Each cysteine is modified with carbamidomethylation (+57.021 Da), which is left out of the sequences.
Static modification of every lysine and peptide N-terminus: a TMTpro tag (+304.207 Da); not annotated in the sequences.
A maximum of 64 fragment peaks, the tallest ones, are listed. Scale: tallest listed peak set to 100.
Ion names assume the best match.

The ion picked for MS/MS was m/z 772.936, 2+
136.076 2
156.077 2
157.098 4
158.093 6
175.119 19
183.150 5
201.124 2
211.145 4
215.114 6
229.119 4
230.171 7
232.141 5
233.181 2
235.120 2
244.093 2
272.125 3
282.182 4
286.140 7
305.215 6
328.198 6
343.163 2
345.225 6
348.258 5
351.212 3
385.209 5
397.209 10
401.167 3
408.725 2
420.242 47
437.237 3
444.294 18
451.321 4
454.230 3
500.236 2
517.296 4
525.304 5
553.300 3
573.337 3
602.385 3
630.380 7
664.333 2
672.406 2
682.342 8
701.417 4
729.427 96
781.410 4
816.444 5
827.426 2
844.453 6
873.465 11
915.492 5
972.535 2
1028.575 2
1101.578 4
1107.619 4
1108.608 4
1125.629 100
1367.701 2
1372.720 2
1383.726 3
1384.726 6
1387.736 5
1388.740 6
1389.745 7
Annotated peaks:
175.119  y1 +R
232.141  y2 +G
345.225  y3 +L
444.294  y4 +V
573.337  y5 +E
672.406  y6 +V
729.427  y7 +G
844.453  y8 +D
915.492  y9 +A
1028.575  y10 +L
1125.629  y11 +P
420.242  b1 +D
517.296  b2 +P
630.380  b3 +L
701.417  b4 +A
816.444  b5 +D
873.465  b6 +G
972.535  b7 +V
1101.578  b8 +E
158.093  y1-NH3
215.114  y2-NH3
328.198  y3-NH3
827.426  y8-NH3
1107.619  y11-H2O
1108.608  y11-NH3
602.385  a3
157.098  internal GV
183.150  internal PL-CO
201.124  internal VE-CO
211.145  internal PL
229.119  internal VE
244.093  internal ADG
272.125  internal DGV
282.182  internal PLA
286.140  internal GVE
343.163  internal ADGV
385.209  internal GVEV
397.209  internal PLAD
401.167  internal DGVE
454.230  internal PLADG
553.300  internal PLADGV
305.215  intact tag
ID: DPLADGVEVLGR 99%
Chemical formula: C61[13C]7H114N16[15N]2O22
Theoretical neutral mass: 1543.8531 Da
Intensity explained: 84%
Backbone bonds with an ion: 11 of 11
Protein match: Membrane-associated phosphatidylinositol transfer protein 1 (Pitpnm1, Q5U2N3)
Position in protein: 608-619
Protein's organism: Rattus norvegicus
Residues whose order the peaks leave open: none

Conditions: Sample from Rattus norvegicus. For digestion, trypsin was used. Instrument: Orbitrap Fusion; fragmentation: HCD.